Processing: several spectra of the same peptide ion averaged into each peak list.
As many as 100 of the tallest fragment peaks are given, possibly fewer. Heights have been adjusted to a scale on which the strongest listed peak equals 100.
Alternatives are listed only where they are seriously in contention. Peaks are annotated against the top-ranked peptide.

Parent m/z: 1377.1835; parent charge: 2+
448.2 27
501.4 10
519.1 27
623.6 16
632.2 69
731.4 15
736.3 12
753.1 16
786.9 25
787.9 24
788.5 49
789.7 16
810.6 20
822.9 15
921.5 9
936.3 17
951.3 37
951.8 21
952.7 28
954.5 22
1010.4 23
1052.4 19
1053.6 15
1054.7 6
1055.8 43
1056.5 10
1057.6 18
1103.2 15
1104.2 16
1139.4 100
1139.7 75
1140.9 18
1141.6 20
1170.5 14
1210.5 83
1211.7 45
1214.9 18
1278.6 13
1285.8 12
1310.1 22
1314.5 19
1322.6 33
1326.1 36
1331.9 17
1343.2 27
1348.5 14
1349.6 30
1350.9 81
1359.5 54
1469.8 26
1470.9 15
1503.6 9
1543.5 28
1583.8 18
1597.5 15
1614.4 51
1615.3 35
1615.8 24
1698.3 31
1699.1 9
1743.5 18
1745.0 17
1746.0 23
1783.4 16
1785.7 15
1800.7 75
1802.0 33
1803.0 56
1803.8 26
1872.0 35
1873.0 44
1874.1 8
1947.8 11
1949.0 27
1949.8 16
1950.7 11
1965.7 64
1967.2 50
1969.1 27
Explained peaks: 448.2: y4, 519.1: y5 +A, 632.2: y6 +L, 731.4: y7 +V, 788.5: y8 +G, 951.3: y9 +Y, 1052.4: y10 +T, 1139.4: y11 +S, 1210.5: y12 +A, 1469.8: y14 +C[Carbamidomethyl]V, 1583.8: y15 +N, 1743.5: y16 +C[Carbamidomethyl], 1800.7: y17 +G, 1872.0: y18 +A, 1057.6: y20^2+ +IE, 753.1: b7, 1010.4: b10 +EAG, 1170.5: b11 +C[Carbamidomethyl], 1543.5: b14 +NC[Carbamidomethyl]V, 1614.4: b15 +A, 1965.7: b18 +STY, 736.3: b7-NH3, 1597.5: b15-NH3, 1785.7: b17-NH3, 1947.8: b18-H2O, 936.3: b9-NH3 or y18^2+, 1053.6: y10 isotope, 1211.7: y12 isotope, 1470.9: y14 isotope, 1615.3: b15 isotope, 1873.0: y18 isotope
Assignment: NIVELAIEAGC[Carbamidomethyl]NC[Carbamidomethyl]VASTYGVLASVSR
Assignment confidence: confident
Molecular formula: C116H193N33O40S2
Calculated mass: 2752.3524 Da
Bonds covered: 16 of 25
From protein: Fructose-bisphosphate aldolase class 1 (fbaB, P0A991)
Position in protein: 96-121
Organism: Escherichia coli
Stretches of unproven order: N1-A6, C13-V14, S23-R26

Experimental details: Source species: Escherichia coli. The peptide ions were fragmented by CID. Fragment masses are of low resolution, good to about 0.5 m/z.